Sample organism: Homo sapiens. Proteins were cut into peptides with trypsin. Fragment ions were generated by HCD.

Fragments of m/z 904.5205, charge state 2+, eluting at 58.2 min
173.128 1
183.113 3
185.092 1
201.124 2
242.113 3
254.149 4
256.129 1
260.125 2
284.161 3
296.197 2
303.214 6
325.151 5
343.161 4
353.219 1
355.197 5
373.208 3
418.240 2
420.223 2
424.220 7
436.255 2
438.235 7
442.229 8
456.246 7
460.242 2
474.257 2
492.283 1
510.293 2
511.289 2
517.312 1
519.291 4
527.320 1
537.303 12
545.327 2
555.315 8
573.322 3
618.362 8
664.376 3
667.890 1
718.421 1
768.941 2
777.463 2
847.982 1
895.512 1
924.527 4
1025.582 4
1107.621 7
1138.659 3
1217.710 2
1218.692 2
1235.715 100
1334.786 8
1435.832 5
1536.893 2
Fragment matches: 303.21 -> y2+, 418.24 -> y3+, 517.31 -> y4+, 664.38 -> y5+, 777.46 -> y6+, 924.53 -> y7+, 1025.58 -> y8+, 1138.66 -> y9+, 1235.72 -> y10+, 618.36 -> y10++, 1334.79 -> y11+, 667.89 -> y11++, 1435.83 -> y12+, 718.42 -> y12++, 1536.89 -> y13+, 768.94 -> y13++, 847.98 -> y15++, 201.12 -> b2+, 373.21 -> b4+, 474.26 -> b5+, 573.32 -> b6+, 1217.71 -> y10-H2O+, 1218.69 -> y10-NH3+, 183.11 -> b2-H2O+, 254.15 -> b3-H2O+, 355.20 -> b4-H2O+, 456.25 -> b5-H2O+, 555.32 -> b6-H2O+, 173.13 -> a2+, 545.33 -> a6+, 895.51 -> precursor-H2O++, 242.11 -> int SAT-H2O, 260.13 -> int SAT
Candidate: LSATTVPLTFLFVDRK [very strong, 99%]
Elemental formula: C85H138N20O23
Theoretical neutral mass: 1807.0244 Da
Error: +1.1 ppm
Share of listed intensity explained: 73%
Bonds covered: 14 of 15
Organism: Homo sapiens
Neutral mass: 1807.026 Da